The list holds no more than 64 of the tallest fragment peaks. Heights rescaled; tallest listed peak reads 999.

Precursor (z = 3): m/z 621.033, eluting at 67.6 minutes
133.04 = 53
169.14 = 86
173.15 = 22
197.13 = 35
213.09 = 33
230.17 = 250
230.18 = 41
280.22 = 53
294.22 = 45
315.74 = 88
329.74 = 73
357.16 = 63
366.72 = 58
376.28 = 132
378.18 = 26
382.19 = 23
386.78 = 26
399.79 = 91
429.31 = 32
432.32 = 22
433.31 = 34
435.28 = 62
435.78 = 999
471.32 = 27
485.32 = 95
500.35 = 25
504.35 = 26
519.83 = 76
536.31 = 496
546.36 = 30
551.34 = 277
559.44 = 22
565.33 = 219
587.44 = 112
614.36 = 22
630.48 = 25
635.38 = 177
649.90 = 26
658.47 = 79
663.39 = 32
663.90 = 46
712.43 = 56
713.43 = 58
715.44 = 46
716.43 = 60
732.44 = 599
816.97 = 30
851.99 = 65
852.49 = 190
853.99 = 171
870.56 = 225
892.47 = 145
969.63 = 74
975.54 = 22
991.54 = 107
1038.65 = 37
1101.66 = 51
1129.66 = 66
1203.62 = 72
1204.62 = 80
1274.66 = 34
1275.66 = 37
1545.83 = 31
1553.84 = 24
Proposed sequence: (tmt)-K(tmt)APDVC(cam)PVC(cam)K(tmt) (prob. 99%)
Calculated mass: 1860.0570 Da
Intensity explained: 72%
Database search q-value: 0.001
Taxon: Desulfitobacterium hafniense
Matched peaks:
| m/z | ion |
|---|---|
| 435.78 | b4^2 |
| 732.44 | y4 |
| 536.31 | y2 |
| 230.17 | whole tag |
| 870.56 | b4 |
| 565.33 | b6^2 |
| 635.38 | y3 |
| 892.47 | y5 |
| 376.28 | y1 |
| 587.44 | b1 |
| 991.54 | y6 |
| 485.32 | b5^2 |
| 169.14 | int(PV-28) |
| 1204.62 | y8 M+1 |
| 658.47 | b2 |
| 969.63 | b5 |
| 329.74 | b2^2 |
| 1203.62 | y8 |
| 1129.66 | b6 |
| 357.16 | int(VC(cam)P) |
| 366.72 | y4^2 |
| 133.04 | C(cam) immonium |
| 1101.66 | a6 |
| 663.90 | b8^2 M+1 |
| 294.22 | b1^2 |
| 1275.66 | y9 M+1 |
| 197.13 | int(PV) |
| 1274.66 | y9 |
| 213.09 | int(PD) |
| 663.39 | b8^2 |
| 630.48 | a2 |
| 559.44 | a1 |

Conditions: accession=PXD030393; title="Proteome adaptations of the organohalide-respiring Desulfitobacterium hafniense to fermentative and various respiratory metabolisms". The material is from Desulfitobacterium hafniense DCB-2. Recorded for this sample: strain: DCB-2; material: cells; extract: OFF-Gel peptide fraction; fraction: 11. The digestion used trypsin. Spectra were acquired by HCD fragmentation; the instrument was Orbitrap Fusion Lumos.